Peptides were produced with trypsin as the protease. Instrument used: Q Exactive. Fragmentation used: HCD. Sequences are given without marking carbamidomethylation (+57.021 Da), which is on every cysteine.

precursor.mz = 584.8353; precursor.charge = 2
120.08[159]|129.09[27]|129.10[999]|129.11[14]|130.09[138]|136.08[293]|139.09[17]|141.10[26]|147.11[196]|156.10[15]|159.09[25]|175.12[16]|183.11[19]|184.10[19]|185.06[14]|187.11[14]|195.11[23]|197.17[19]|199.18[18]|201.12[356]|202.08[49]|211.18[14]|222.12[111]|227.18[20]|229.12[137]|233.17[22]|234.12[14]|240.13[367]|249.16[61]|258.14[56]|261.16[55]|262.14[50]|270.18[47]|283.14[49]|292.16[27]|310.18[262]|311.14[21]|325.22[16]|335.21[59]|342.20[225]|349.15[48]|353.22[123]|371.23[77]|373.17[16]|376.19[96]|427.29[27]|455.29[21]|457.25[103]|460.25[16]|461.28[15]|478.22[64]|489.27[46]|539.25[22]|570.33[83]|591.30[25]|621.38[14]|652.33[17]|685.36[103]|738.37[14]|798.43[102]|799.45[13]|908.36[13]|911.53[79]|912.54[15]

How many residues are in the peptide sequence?
9 residues in total.

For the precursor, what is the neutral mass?
Using (m/z − 1.00728) × 2, the mass is 1167.656 Da.

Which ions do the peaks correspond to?
immonium F at 120.08 | y1-18 at 129.10 | y1-17 at 130.09 | immonium Y at 136.08 | y1 at 147.11 | int. II-28 at 199.18 | int. ID-28 at 201.12 | int. II at 227.18 | int. ID at 229.12 | int. LF-28 at 233.17 | b2-18 at 240.13 | b2 at 258.14 | int. LF at 261.16 | int. FY-28 at 283.14 | y2-18 at 292.16 | y2 at 310.18 | int. FY at 311.14 | int. IID at 342.20 | b3-18 at 353.22 | b3 at 371.23 | int. DLF at 376.19 | int. IIDL at 455.29 | y3 at 457.25 | int. IDLF at 489.27 | int. DLFY at 539.25 | y4 at 570.33 | y5 at 685.36 | y6 at 798.43 | y7 at 911.53

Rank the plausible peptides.
EKIIDLFYK (near certain)